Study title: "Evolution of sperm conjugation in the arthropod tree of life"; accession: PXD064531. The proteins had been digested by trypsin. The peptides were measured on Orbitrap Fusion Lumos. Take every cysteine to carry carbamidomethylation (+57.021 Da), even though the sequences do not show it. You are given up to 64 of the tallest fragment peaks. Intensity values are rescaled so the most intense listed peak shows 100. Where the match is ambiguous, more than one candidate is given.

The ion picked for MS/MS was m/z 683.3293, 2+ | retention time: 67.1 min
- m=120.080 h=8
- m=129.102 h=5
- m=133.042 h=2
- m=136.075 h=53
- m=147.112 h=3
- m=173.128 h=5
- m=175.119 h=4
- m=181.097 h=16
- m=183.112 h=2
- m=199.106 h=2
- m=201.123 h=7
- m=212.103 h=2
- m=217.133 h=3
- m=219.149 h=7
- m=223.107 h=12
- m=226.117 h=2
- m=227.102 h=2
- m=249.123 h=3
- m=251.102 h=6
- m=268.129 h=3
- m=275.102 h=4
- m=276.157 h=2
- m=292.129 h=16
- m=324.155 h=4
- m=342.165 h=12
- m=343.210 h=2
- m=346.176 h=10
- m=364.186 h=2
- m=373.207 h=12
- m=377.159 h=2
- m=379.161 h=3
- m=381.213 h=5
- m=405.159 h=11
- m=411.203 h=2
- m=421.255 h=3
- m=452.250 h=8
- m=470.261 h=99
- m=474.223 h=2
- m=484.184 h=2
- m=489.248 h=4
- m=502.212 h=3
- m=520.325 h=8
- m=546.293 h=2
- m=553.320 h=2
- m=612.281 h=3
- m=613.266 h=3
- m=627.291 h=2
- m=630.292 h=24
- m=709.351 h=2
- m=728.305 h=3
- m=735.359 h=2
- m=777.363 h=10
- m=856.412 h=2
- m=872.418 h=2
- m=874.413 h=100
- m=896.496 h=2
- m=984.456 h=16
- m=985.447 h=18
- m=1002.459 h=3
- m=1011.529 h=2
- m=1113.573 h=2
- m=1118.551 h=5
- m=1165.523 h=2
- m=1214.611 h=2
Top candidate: LSYQPFCPPEK, 99%
Modified residues: only the fixed ones
Chemical formula: C63H92N14O18S
Calculated mass: 1364.6435 Da
Intensity explained: 82%
Bond coverage: 9 of 10
Protein match: Protein FAM154B (g.17427, A0A1B6FNK7)
Position in protein: 205-215
Measured neutral mass: 1364.644 Da
Stretches of unproven order: L1-S2
Fragment annotation: {"y7": 874.413, "y4": 470.261, "immonium Y": 136.075, "y5": 630.292, "y8-NH3": 985.447, "int. YQ": 292.129, "y8-H2O": 984.456, "int. SY-CO": 223.107, "y3": 373.207, "int. PFC": 405.159, "y6": 777.363, "b3-H2O": 346.176, "immonium F": 120.080, "y4-H2O": 452.250, "b2": 201.123, "int. SY": 251.102, "a2": 173.128, "y1-H2O": 129.102, "int. PPE": 324.155, "int. PFCP": 502.212, "int. SYQ": 379.161, "y1": 147.112, "int. PFCPPE": 728.305, "y8": 1002.459, "y5-NH3": 613.266, "y5-H2O": 612.281, "int. PE": 227.102, "y7-H2O": 856.412, "immonium C(cam)": 133.042, "b2-H2O": 183.112, "int. QP": 226.117, "int. PE-CO": 199.106, "y9": 1165.523, "b3": 364.186, "int. CPPE": 484.184, "y2": 276.157}